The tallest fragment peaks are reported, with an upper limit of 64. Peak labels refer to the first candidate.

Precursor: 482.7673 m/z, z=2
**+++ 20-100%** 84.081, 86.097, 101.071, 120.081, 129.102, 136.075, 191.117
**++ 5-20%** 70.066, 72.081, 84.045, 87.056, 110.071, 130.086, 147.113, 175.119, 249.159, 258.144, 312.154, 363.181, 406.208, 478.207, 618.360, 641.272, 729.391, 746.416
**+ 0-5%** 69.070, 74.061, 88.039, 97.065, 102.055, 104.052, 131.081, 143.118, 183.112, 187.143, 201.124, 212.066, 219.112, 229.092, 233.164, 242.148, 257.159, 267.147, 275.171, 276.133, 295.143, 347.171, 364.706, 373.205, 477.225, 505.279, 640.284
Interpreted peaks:
147.113	y1
275.171	y2
406.208	y3
505.279	y4
618.360	y5
746.416	y6
219.112	b2
347.171	b3
129.102	y1-H2O
130.086	y1-NH3
257.159	y2-H2O
258.144	y2-NH3
729.391	y6-NH3
191.117	a2
242.148	QL internal
276.133	FQ internal
72.081	V immonium
84.045	Q-NH3 immonium
84.081	K-NH3 immonium
86.097	L/I immonium
101.071	Q immonium
104.052	M immonium
120.081	F immonium
Assignment: AFQLVMQK (0.99)
PTMs: none; Molecular formula: C44H73N11O11S; Error: -1.2 ppm; Explained intensity: 67%; Cleavages seen: 6 of 7; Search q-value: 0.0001; From protein: mRNA 3'-end-processing protein RNA14 (RNA14, P25298); Location: 142-149; Measured neutral mass: 963.520 Da

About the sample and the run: The sample was obtained from Saccharomyces cerevisiae. Conditions of this sample: material: whole cell lysate, affinity pulldown eluate; medium: YPD; time: mid-exponential phase. Protein cleavage by trypsin. Spectra from Q Exactive.